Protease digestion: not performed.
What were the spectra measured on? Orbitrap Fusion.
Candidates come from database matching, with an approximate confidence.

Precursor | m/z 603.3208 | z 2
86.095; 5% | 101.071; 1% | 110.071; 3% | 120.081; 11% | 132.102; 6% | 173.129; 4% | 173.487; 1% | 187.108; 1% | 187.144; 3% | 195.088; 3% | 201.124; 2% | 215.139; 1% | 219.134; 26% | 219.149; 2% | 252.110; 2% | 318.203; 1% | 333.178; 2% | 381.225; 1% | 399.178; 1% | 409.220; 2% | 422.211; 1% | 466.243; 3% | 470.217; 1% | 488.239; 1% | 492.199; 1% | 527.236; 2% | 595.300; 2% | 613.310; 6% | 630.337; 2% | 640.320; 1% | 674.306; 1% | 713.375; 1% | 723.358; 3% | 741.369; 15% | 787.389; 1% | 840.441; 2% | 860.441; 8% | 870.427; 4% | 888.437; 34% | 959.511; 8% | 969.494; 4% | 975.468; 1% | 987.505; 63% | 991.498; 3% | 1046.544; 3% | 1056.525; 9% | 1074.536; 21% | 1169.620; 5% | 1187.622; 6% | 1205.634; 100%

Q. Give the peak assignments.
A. 132.102 [y1 +L]; 219.134 [y2 +S]; 318.203 [y3 +V]; 991.498 [y9]; 215.139 [b2 +TL]; 409.220 [b4 +GH]; 466.243 [b5 +G]; 613.310 [b6 +F]; 741.369 [b7 +Q]; 888.437 [b8 +F]; 987.505 [b9 +V]; 1074.536 [b10 +S]; 201.124 [y2-H2O]; 595.300 [b6-H2O]; 723.358 [b7-H2O]; 870.427 [b8-H2O]; 969.494 [b9-H2O]; 1056.525 [b10-H2O]; 187.144 [a2]; 381.225 [a4]; 713.375 [a7]; 860.441 [a8]; 959.511 [a9]; 1046.544 [a10]; 1205.634 [p]; 187.108 [internal-VS]; 195.088 [internal-GH]; 252.110 [internal-GHG]; 399.178 [internal-GHGF]; 470.217 [internal-HGFQ]; 86.095 [Imm-L/I]; 101.071 [Imm-Q]; 110.071 [Imm-H]; 120.081 [Imm-F]

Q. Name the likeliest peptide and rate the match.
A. TLGHGFQFVSL, 99%